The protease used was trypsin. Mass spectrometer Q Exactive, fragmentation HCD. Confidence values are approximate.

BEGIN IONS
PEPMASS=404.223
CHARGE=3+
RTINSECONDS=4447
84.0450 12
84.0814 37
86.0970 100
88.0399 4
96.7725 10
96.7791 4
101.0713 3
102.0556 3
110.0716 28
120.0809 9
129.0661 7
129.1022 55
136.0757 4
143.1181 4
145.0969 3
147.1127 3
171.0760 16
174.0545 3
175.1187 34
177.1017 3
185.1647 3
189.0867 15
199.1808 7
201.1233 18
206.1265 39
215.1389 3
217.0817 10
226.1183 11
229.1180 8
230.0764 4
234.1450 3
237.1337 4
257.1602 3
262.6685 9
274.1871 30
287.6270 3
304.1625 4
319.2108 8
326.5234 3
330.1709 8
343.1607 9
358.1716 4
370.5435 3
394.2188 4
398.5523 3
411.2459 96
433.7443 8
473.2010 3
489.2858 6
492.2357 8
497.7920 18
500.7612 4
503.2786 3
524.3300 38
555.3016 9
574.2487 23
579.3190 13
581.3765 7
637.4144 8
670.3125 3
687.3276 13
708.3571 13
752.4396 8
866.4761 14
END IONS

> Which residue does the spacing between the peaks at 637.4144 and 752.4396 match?
gap=115.0252; residue=aspartate (D); residue mass=115.0269

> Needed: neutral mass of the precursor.
From (m/z − 1.00728) × 3 we get 1209.647 Da.

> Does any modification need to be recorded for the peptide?
No reportable modification.

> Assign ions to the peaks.
- 175.1187: y_1+ +R
- 274.1871: y_2+ +V
- 411.2459: y_3+ +H
- 206.1265: y_3++
- 524.3300: y_4+ +L
- 262.6685: y_4++
- 637.4144: y_5+ +L
- 319.2108: y_5++
- 752.4396: y_6+ +D
- 866.4761: y_7+ +N
- 433.7443: y_7++
- 497.7920: y_8++ +K
- 555.3016: y_9++ +D
- 217.0817: b_2+ +TD
- 574.2487: b_5+ +KND
- 287.6270: b_5++
- 687.3276: b_6+ +L
- 257.1602: y_2-NH3+
- 394.2188: y_3-NH3+
- 189.0867: a_2+
- 201.1233: DL-CO internal
- 229.1180: DL internal
- 230.0764: ND internal
- 237.1337: HV internal
- 343.1607: NDL internal
- 358.1716: DKN internal
- 473.2010: DKND internal
- 84.0814: imm(K-NH3)
- 86.0970: imm(L/I)
- 88.0399: imm(D)
- 110.0716: imm(H)

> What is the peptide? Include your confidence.
TDKNDLLHVR, probability 0.99

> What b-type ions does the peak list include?
b2, b5 and b6.

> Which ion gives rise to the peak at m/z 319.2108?
The ion observed at m/z 319.2108 is y_5++. It represents the last 5 residues (LLHVR), charge 2+.

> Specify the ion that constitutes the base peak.
m/z 86.0970 is imm(L/I): the immonium ion of leucine or isoleucine.

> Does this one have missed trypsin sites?
1 missed, following K3.